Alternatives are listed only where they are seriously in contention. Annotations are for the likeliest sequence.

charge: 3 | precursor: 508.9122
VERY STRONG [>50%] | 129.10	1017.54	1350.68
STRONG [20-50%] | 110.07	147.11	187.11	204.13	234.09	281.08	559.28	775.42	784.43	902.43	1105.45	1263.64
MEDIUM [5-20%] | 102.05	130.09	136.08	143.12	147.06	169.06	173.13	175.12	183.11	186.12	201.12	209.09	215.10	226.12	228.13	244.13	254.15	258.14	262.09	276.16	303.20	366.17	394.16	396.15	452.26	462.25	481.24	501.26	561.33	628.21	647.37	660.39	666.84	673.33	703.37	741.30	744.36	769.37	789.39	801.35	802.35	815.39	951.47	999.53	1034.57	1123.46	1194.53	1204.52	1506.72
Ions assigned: y1 (147.11), y2 (204.13), y3 (303.20), y7 (647.37), y8 (784.43), y10 (1034.57), y13 (1263.64), y14 (1350.68), b2 (262.09), b6 (628.21), b7 (741.30), b11 (1123.46), y1-H2O (129.10), y1-NH3 (130.09), y2-H2O (186.12), y2-NH3 (187.11), y10-NH3 (1017.54), y14-H2O^2 (666.84), b11-H2O (1105.45), b12-H2O (1204.52), a1 (147.06), a2 (234.09), int. TV-CO (173.13), int. TV-H2O (183.11), int. TV (201.12), int. GTV (258.14), imm H (110.07)
Top hit: [Carbamyl]-MSGGDHIHSGTVVGK
Assignment confidence: strong
Could also be: none
Elemental formula: C62H101N21O22S | Monoisotopic mass: 1523.7151 Da | Backbone bonds with an ion: 10 of 14 | Order taken from the database: G3-D5, S9-T11

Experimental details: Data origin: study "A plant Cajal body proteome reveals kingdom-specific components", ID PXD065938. Sample origin: Nicotiana benthamiana. Sample conditions: material: leaf nuclear fractions and isolated Cajal bodies; extract: fluorescence-activated sorted nuclei and particles, crosslink reversed; method: label-free, Orbitrap Exploris 480, top20 HCD; pooled peak list. Proteins were digested with trypsin. Multiply charged fragments may be listed at their singly charged m/z, since the data were charge-deconvoluted.